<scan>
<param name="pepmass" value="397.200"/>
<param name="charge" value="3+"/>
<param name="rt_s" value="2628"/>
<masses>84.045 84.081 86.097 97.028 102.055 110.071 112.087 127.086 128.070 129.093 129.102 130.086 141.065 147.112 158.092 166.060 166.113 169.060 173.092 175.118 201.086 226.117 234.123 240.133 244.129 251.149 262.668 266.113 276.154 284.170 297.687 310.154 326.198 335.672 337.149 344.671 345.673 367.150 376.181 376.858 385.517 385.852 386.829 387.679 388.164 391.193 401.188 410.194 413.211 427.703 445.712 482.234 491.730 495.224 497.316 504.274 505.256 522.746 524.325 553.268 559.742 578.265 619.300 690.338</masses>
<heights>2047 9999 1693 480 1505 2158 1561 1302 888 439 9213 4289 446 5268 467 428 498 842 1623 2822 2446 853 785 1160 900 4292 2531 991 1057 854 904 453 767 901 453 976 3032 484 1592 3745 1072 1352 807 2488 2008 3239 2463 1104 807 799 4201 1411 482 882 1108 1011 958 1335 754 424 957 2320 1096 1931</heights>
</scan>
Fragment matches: imm(E-H2O) = 84.045 | imm(K-NH3) = 84.081 | imm(E) = 102.055 | y_1-H2O+ = 129.102 | y_1-NH3+ = 130.086 | y_1+ = 147.112 | y_2-H2O+ = 244.129 | y_5++ = 310.154 | y_6++ = 345.673 | y_3+ = 376.181 | prec-H2O+++ = 391.193 | y_7-H2O++ = 401.188 | y_7++ = 410.194 | y_8++ = 445.712 | b_4-H2O+ = 482.234 | y_4+ = 504.274 | b_5-H2O+ = 553.268 | y_5+ = 619.300 | y_6+ = 690.338
Proposed sequence: (+43.01)-QKAEADKNDK (90%)
Bond coverage: 7 of 9

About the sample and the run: The sample was prepared from Homo sapiens. Ion dissociation was performed by HCD.